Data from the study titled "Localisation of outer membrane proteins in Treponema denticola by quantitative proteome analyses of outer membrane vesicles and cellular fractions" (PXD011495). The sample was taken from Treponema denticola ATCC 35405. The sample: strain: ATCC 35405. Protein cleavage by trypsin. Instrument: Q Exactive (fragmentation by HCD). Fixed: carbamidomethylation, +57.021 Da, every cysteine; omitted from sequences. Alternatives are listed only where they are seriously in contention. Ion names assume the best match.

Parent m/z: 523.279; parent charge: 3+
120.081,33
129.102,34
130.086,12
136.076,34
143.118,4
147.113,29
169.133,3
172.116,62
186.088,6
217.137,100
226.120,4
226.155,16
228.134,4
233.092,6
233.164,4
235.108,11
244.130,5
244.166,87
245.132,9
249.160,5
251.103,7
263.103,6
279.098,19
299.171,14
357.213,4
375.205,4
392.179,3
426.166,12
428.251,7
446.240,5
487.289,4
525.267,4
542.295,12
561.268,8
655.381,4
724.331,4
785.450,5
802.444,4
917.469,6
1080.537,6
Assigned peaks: Imm-F (120.081), y1-H2O (129.102), y1-NH3 (130.086), Imm-Y (136.076), y1 (147.113), internal NA (186.088), a2 (217.137), y2-H2O (226.155), internal LN (228.134), internal DF-CO (235.108), internal KD (244.130), y2 (244.166), b2 (245.132), internal YD-CO (251.103), internal DF (263.103), internal YD (279.098), internal LNA (299.171), internal IKD (357.213), internal FLN (375.205), internal IYD (392.179), internal YDF (426.166), internal AIKD (428.251), internal FLNA (446.240), y4 (487.289), y7 (785.450)
Proposed peptide: MIYDFLNAIKDPK
How sure: 0.90
Modifications: none | Chemical formula: C73H114N16O20S | Calculated monoisotopic mass: 1566.8116 Da | Cleavages seen: 5 of 12 | Neutral mass: 1566.815 Da | Stretches of unproven order: M1-I2, Y3-L6, N7-I9, K10-D11